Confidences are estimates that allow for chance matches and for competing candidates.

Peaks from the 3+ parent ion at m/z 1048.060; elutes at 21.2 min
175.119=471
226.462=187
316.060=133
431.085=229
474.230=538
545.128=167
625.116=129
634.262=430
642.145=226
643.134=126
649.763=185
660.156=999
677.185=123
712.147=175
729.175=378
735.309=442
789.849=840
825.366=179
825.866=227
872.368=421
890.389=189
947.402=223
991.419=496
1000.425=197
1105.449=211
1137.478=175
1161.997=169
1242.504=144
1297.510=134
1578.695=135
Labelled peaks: 175.119 [y1+ +R], 474.230 [y4+ +PSD], 634.262 [y5+ +C[+57.0215]], 735.309 [y6+ +T], 872.368 [y7+ +H], 1000.425 [y8+ +Q], 1137.478 [y9+ +H], 1297.510 [y10+ +C[+57.0215]], 1578.695 [y13+ +PAL], 789.849 [y13++], 825.366 [y14++ +A], 947.402 [y16++ +DE], 1105.449 [y19++ +DNS], 1161.997 [y20++ +L], 316.060 [b3+ +C[+39.9949]DG], 431.085 [b4+ +D], 545.128 [b5+ +N], 660.156 [b6+ +D], 642.145 [b6-H2O+], 643.134 [b6-NH3+], 825.866 [y14++ M+1]
ID: C[+39.9949]DGDNDC[+57.0215]LDNSDEAPALC[+57.0215]HQHTC[+57.0215]PSDR - more likely than not, 70%
Precursor neutral mass: 3141.158 Da

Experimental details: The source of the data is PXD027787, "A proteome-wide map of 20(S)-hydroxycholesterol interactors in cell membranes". The sample derives from Mus musculus. Experimental condition: strain: NIH3T3; material: cell lysate; extract: biotinylated 20(S)-hydroxycholesterol probe pulldown. For digestion, trypsin was used. The fragmentation method was HCD.